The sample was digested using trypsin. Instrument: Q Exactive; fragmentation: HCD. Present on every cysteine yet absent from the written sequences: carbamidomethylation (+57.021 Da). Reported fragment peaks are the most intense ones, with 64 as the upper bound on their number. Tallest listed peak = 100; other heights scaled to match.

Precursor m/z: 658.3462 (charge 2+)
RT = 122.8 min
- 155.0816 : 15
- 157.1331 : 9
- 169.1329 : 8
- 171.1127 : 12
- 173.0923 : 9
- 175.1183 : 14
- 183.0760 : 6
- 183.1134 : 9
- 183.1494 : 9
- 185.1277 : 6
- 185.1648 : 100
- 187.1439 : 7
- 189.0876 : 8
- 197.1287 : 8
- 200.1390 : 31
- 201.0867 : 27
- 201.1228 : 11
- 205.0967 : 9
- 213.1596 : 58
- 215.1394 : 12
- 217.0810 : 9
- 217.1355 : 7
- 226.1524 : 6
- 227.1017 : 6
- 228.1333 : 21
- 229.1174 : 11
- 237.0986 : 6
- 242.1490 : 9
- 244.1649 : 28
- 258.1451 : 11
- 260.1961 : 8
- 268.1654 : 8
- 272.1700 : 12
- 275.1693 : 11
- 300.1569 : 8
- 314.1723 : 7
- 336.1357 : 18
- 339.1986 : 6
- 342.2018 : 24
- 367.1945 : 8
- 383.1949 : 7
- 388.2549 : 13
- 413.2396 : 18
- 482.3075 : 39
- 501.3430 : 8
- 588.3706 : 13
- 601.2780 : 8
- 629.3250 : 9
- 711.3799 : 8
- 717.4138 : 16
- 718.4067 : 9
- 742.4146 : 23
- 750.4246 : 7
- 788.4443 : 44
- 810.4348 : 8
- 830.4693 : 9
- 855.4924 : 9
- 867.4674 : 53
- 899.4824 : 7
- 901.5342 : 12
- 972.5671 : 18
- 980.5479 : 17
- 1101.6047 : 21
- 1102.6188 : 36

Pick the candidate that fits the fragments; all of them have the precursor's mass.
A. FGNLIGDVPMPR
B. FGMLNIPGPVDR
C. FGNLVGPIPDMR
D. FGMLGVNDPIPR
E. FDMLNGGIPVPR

Candidate D.

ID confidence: 99%
Annotation: 175.1183 = y1, 205.0967 = b2, 272.1700 = y2, 336.1357 = b3, 482.3075 = y4, 711.3799 = y6, 810.4348 = y7, 867.4674 = y8, 980.5479 = y9